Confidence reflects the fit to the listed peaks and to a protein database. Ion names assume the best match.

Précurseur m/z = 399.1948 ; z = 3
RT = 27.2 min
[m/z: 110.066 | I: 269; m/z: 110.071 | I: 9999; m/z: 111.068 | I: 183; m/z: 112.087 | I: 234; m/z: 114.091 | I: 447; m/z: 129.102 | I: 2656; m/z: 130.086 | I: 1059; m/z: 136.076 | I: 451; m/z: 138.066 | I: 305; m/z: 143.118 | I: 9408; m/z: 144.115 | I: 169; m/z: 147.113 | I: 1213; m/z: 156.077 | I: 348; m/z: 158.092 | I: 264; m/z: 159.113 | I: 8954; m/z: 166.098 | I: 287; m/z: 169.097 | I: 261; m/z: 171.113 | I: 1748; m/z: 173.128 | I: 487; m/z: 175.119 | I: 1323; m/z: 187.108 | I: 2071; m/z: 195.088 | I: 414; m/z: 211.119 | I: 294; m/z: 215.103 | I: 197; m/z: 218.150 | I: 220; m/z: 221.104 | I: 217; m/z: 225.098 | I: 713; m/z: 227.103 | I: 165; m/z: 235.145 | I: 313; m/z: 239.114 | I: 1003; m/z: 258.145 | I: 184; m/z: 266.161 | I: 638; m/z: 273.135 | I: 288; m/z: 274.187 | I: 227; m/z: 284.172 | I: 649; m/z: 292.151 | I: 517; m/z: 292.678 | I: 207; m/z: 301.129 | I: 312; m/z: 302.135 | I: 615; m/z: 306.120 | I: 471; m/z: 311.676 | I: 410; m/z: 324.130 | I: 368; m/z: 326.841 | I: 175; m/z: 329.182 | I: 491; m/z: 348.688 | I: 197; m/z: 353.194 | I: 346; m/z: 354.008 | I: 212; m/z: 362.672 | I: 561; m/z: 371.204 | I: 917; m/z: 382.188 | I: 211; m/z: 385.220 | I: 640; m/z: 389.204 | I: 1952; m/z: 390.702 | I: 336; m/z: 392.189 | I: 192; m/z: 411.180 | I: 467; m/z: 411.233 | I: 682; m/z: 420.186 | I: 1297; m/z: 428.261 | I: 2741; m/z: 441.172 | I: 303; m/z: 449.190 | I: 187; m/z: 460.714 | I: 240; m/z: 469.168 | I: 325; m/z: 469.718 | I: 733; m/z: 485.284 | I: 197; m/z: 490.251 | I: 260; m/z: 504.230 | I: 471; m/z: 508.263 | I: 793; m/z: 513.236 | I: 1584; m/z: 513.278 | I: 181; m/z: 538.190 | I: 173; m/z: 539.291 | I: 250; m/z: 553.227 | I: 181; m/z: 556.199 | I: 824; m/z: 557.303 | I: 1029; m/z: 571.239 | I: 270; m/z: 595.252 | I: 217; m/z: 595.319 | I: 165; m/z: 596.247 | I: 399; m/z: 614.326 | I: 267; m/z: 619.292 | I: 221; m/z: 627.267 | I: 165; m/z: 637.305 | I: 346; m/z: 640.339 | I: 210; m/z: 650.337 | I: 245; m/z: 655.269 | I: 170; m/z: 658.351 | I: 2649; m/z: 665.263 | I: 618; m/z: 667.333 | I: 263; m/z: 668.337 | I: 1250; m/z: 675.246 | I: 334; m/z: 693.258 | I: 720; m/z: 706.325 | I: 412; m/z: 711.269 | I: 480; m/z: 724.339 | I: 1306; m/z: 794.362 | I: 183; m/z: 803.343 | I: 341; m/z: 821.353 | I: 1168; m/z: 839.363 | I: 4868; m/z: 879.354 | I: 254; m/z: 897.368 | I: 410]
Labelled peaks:
147.113,y1 +K
284.172,y2 +H
371.204,y3 +S
508.263,y4 +H
637.305,y5 +E
724.339,y6 +S
362.672,y6(2+)
839.363,y7 +D
420.186,y7(2+)
469.718,y8(2+) +V
513.236,y9(2+) +S
171.113,b2 +AV
258.145,b3 +S
129.102,y1-H2O
130.086,y1-NH3
266.161,y2-H2O
353.194,y3-H2O
490.251,y4-H2O
619.292,y5-H2O
706.325,y6-H2O
821.353,y7-H2O
411.180,y7-H2O(2+)
460.714,y8-H2O(2+)
504.230,y9-H2O(2+)
143.118,a2
159.113,internal VS-CO
169.097,internal VS-H2O
187.108,internal VS
215.103,internal VD
225.098,internal HS
302.135,internal SVD
441.172,internal SEHS
469.168,internal DSEH
110.071,imm. H
Peptide: AVSVDSEHSHK
Probability correct: 99%
Runners-up: n/a
Mods: none | Elemental formula: C49H78N16O19 | Precursor mass error: -0.3 ppm | Matched intensity: 65% | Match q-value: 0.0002 | Peptide ends: one end was not made by the enzyme | Order taken from the database: A1-V2

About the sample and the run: The protease used was trypsin. Mass spectrometer Orbitrap Exploris 480, fragmentation HCD.